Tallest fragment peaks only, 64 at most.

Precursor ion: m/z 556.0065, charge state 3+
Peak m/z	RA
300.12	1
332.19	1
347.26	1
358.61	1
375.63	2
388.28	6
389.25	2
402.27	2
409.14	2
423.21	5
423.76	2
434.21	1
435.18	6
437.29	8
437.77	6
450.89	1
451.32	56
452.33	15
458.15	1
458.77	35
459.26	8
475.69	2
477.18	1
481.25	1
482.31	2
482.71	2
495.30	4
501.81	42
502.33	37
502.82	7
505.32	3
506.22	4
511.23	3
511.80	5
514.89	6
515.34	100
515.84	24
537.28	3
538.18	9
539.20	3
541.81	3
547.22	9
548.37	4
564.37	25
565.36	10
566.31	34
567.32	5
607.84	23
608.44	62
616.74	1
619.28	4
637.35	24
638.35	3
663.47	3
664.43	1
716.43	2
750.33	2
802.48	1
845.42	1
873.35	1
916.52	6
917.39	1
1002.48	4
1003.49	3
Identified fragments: y(1) at 451.32, y(2) at 566.31, y(3) at 637.35, y(6) 2+ at 475.69, b(5) 2+ at 423.21, b(6) at 916.52, b(6) 2+ at 458.77, b(7) 2+ at 515.34, b(9) 2+ at 608.44, y(3)-H2O at 619.28, y(1) isotope at 452.33, y(2) isotope at 567.32, y(3) isotope at 638.35, b(6) isotope at 917.39
Sequence: [TMTpro]-AQLVEAIADK[TMTpro], high, 99%
Chemical formula: C62[13C]14H130N14[15N]4O22 | Share of listed intensity explained: 53% | Bond coverage: 6 of 9

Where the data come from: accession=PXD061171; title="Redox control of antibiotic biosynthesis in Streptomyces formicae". Derived from Streptomyces formicae. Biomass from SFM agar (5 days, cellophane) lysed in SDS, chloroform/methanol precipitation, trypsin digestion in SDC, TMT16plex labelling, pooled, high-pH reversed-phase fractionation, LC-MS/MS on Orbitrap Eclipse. Sample conditions: material: whole-cell biomass; medium: SFM agar; time: 5 days growth. The proteins underwent trypsin digestion. Note that the data were acquired on Orbitrap Eclipse with CID fragmentation. Fragment tolerance: 0.5 m/z.